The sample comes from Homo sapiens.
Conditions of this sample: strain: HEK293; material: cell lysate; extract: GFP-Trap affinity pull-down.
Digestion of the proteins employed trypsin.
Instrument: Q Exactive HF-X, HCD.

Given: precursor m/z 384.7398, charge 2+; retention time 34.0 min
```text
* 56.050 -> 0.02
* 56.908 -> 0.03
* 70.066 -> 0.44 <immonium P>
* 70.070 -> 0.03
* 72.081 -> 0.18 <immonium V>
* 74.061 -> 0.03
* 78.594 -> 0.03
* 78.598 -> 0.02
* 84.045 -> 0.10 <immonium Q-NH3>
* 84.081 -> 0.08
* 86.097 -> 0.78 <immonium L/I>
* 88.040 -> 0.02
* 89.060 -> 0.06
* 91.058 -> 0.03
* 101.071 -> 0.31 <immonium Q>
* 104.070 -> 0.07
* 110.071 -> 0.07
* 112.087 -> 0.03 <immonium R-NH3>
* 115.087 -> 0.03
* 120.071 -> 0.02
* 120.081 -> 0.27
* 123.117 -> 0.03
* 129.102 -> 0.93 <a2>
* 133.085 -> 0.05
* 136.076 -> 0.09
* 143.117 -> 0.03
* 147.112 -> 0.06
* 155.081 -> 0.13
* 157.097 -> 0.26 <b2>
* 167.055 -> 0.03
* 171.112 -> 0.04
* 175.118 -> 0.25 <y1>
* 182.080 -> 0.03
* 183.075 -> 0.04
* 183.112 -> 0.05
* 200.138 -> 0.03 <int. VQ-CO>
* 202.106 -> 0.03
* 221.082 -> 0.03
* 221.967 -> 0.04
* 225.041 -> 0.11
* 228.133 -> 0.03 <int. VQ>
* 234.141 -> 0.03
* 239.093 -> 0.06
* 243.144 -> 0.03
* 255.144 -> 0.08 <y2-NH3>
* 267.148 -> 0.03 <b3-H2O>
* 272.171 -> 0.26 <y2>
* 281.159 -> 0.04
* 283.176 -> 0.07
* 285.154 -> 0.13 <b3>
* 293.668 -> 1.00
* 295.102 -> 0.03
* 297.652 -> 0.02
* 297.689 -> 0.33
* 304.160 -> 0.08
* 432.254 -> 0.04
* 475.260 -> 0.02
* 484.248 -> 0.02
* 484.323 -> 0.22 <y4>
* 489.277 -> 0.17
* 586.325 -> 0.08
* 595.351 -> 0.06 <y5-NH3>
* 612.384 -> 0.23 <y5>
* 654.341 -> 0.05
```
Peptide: GVQVLPR [80%]; alternatively none of these [20%]
Neutral mass: 767.465 Da